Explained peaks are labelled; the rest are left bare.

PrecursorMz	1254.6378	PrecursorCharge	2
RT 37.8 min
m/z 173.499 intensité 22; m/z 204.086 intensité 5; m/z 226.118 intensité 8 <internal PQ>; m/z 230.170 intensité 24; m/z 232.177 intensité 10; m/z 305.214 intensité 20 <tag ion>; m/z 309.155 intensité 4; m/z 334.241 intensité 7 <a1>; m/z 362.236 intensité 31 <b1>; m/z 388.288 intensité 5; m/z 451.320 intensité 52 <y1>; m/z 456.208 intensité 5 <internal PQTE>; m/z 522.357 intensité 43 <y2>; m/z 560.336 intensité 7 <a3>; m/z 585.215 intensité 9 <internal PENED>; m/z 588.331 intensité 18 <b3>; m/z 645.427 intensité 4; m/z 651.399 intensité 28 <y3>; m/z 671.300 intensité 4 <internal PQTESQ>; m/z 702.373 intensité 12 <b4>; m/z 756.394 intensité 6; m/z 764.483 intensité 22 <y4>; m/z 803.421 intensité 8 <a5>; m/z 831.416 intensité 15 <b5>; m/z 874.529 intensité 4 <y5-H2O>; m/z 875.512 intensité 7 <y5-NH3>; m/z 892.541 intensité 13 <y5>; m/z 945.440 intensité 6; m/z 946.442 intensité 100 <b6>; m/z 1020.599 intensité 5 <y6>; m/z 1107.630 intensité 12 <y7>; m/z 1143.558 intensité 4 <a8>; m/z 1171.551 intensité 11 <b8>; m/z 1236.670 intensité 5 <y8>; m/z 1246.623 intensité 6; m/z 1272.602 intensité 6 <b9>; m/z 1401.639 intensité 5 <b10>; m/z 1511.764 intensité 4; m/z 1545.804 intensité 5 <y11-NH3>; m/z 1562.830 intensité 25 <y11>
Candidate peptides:
1. [+304.2071]-GPENEDPQTESQQLEAK[+304.2071] [99%]
Modifications: a TMTpro tag on the N-terminus and a TMTpro tag on K17 | Explained intensity: 84% | Bond coverage: 14 of 16 | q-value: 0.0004 | Source protein: BAG family molecular chaperone regulator 3 (Bag3, A6IA08) | Protein's organism: Rattus norvegicus | Precursor neutral mass: 2507.261 Da | Stretches of unproven order: P2-E3, P7-Q8

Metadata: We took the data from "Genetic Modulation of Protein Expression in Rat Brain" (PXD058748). This sample is of Rattus norvegicus origin. Conditions of this sample: material: whole brain. Protease: trypsin. Instrument: Orbitrap Fusion; fragmentation: HCD.